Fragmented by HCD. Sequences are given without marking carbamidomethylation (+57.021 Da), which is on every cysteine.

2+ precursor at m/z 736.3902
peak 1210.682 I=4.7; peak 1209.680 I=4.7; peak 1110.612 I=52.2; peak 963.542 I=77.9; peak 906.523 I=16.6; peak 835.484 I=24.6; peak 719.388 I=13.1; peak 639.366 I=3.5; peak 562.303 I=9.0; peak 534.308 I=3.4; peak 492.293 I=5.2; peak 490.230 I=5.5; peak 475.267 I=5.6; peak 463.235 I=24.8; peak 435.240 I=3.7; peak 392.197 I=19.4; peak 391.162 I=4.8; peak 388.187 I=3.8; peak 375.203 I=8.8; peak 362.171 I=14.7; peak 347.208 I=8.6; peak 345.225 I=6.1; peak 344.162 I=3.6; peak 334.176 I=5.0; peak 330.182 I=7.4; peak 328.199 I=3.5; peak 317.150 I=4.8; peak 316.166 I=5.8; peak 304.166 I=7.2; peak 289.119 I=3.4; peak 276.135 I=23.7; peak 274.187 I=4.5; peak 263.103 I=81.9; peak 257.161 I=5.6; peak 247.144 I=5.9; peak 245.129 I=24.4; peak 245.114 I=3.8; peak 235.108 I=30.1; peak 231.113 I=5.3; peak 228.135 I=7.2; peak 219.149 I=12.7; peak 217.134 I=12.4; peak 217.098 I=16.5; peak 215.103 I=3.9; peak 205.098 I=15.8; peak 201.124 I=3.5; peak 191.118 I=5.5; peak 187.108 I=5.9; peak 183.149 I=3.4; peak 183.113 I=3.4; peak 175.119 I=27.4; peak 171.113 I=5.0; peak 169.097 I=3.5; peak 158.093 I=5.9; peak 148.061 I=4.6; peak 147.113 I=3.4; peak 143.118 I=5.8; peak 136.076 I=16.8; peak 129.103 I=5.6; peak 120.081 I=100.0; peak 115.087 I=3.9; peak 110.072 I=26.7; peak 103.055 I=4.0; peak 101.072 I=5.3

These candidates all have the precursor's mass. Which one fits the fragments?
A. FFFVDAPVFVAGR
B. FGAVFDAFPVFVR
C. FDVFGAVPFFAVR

C
Matched b and y ions: 1 for A, 6 for B and 12 for C.

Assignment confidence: very high
Assigned peaks:
- 120.081: imm F
- 263.103: b2
- 963.542: y9
- 1110.612: y10
- 235.108: a2
- 175.119: y1
- 463.235: int. PFFA
- 835.484: y7
- 245.129: int. PF
- 276.135: int. FGA
- 392.197: int. PFF
- 906.523: y8
- 205.098: int. FG
- 362.171: b3
- 719.388: y6-NH3
- 219.149: int. VF-CO
- 217.134: int. PF-CO
- 562.303: int. PFFAV
- 375.203: int. VFGA
- 304.166: int. VFG
- 228.135: int. GAV
- 345.225: y3
- 187.108: int. DV-CO
- 158.093: y1-NH3
- 247.144: int. VF
- 143.118: int. AV-CO
- 257.161: y2-NH3
- 475.267: y4-NH3
- 492.293: y4
- 334.176: a3
- 171.113: int. AV
- 1210.682: y11 iso1
- 1209.680: y11
- 274.187: y2
- 215.103: int. DV
- 344.162: b3-H2O
- 328.199: y3-NH3
- 639.366: y5